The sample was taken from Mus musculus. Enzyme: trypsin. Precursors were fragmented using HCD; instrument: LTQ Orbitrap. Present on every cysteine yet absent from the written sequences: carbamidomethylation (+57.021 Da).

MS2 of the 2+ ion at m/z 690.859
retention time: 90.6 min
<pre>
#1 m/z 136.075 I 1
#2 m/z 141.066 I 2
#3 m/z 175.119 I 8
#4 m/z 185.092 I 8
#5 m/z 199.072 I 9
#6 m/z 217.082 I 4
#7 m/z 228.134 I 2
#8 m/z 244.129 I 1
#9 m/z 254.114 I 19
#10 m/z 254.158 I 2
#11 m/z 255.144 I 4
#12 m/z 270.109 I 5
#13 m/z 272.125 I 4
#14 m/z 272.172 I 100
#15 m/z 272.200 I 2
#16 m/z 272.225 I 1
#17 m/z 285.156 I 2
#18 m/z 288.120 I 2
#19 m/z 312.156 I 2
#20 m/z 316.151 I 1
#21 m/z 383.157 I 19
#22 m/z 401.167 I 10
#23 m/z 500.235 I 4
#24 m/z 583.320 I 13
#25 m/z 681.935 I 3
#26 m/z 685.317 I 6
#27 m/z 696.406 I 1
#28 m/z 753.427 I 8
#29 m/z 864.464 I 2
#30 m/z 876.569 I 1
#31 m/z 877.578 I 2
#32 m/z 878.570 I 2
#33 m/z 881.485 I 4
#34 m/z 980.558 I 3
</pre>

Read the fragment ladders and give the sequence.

The precursor ion at m/z 690.859 carries charge 2+, so its neutral mass is 1379.703 Da.

y series | from C-terminus | start H2O + H+ (19.018):
y1 175.119: +156.101 = R
y2 272.172: +97.053 = P
y(n) 583.320: +311.148 = residues left unassigned
y(n) 696.406: +113.086 = L/I
y(n) 753.427: +57.021 = G
y(n) 881.485: +128.058 = Q
y(n) 980.558: +99.073 = V
How far from the last y ion to MH+? 400.15 = residues left unassigned

With a proton (1.007) as the starting point, the b ladder from the N-terminus reads:
b2 185.092: +184.085 = a gap that may be P + S (this step gives no order)
b3 272.125: +87.033 = S
b4 401.167: +129.042 = E
b5 500.235: +99.068 = V
b7 685.317: +185.082 = a gap that may be A + N, or G + Q (this step gives no order)

Sequence with mass gaps: (184.085 Da)SEVQGL(311.148 Da)PR. I and L are not distinguished.

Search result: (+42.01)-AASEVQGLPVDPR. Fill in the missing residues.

Gap 184.085 -> (+42.01)-AA (184.085)
Gap 311.148 -> PVD (311.148)
Its calculated mass is 1379.704 Da, and the precursor gives 1379.703.

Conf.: high, 99%
Interpreted peaks: 175.119 y1; 185.092 b2; 199.072 internal SE-H2O; 217.082 internal SE; 228.134 internal VQ; 244.129 a3; 254.114 b3-H2O; 255.144 y2-NH3; 270.109 internal ASE-H2O; 272.125 b3; 272.172 y2; 285.156 internal VQG; 288.120 internal ASE; 312.156 internal PVD; 316.151 internal SEV; 383.157 b4-H2O; 401.167 b4; 500.235 b5; 583.320 y5; 685.317 b7; 696.406 y6; 753.427 y7; 864.464 y8-NH3; 881.485 y8; 980.558 y9